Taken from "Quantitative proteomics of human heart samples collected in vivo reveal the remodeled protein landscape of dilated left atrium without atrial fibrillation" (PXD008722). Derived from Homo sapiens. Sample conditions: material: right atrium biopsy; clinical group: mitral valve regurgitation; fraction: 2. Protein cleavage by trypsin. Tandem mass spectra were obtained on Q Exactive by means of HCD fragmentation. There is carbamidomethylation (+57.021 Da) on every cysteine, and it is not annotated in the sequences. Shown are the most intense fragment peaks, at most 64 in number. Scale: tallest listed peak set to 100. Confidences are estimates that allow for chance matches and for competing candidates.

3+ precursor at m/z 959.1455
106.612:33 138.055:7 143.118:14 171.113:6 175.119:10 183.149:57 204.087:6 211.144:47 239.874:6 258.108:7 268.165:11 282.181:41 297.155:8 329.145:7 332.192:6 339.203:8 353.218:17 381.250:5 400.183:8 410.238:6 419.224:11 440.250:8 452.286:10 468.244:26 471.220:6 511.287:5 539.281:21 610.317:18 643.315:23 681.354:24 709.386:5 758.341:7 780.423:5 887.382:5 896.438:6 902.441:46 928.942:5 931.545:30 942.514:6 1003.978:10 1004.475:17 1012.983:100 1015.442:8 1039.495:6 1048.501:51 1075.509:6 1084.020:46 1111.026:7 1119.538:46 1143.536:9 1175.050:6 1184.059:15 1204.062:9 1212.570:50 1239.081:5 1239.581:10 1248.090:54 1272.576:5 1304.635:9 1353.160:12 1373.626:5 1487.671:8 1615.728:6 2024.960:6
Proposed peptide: AVPLAGEAAAPAQLQNTEKQEDSHSGQK
P(correct): 0.99
Modified residues: none | Elemental formula: C120H195N37O45 | Precursor error: +1.4 ppm | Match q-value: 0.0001 | Protein: Xin actin-binding repeat-containing protein 1 (XIRP1, Q702N8) | Location: 1001-1028 | Neutral mass: 2874.415 Da
Ion assignments:
143.118: a2
171.113: b2
183.149: internal-PL-CO
211.144: internal-PL
258.108: internal-QE
268.165: b3
282.181: internal-PLA
297.155: internal-PAQ
329.145: internal-AGEA
332.192: y3
339.203: internal-PLAG
381.250: b4
410.238: internal-PAQL
419.224: y4
452.286: b5
468.244: internal-PLAGE
539.281: internal-PLAGEA
643.315: y6
709.386: b8
758.341: y7
780.423: b9
887.382: y8
902.441: y26+++
928.942: y16++
1003.978: y18-H2O++
1004.475: y18-NH3++
1012.983: y18++
1015.442: y9
1039.495: y19-H2O++
1048.501: y19++
1075.509: y20-NH3++
1084.020: y20++
1111.026: y21-NH3++
1119.538: y21++
1143.536: y10
1175.050: y22-H2O++
1184.059: y22++
1204.062: y23-NH3++
1212.570: y23++
1239.081: y24-H2O++
1239.581: y24-NH3++
1248.090: y24++
1272.576: y11
1304.635: y25++
1353.160: y26++
1373.626: y12
1487.671: y13
1615.728: y14
2024.960: y18